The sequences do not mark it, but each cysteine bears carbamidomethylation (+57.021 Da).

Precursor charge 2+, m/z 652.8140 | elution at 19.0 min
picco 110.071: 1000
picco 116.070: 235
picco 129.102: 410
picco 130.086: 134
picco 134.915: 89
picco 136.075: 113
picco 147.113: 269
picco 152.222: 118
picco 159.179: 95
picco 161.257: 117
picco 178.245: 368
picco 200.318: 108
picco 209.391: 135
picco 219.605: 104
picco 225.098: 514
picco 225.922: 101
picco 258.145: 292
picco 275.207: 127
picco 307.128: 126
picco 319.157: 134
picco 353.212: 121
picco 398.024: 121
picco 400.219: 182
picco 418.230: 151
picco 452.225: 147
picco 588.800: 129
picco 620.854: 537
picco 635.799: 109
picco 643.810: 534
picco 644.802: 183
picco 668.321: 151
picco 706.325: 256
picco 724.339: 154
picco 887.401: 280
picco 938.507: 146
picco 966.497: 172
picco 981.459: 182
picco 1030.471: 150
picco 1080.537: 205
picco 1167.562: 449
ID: HSVQNASYE[Methyl]QK
Estimated probability: 90%
Mods: methylation on E9 | Molecular formula: C55H85N17O20 | Error: -1.7 ppm | Bonds covered: 9 of 10 | Protein match: Protein translocase subunit SecA (secA, A0A0T7APW0) | Location: 992-1002 | Protein's organism: Prevotella intermedia | Observed mass: 1303.613 Da
Assignments:
110.071 → H immonium
643.810 → precursor-H2O(2+)
225.098 → b2
1167.562 → y10
129.102 → y1-H2O
258.145 → y2-NH3
887.401 → b8
147.113 → y1
706.325 → b7-H2O
1080.537 → y9
981.459 → y8
400.219 → y3-H2O
724.339 → b7
668.321 → y5
418.230 → y3
1030.471 → b9
452.225 → b4
130.086 → y1-NH3
319.157 → b6(2+)
307.128 → internal YE[Methyl]
136.075 → Y immonium

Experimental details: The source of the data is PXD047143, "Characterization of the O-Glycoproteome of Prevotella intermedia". Source species: Prevotella intermedia ATCC 25611 = DSM 20706. The protease used was trypsin. Instrument = Orbitrap Fusion Lumos.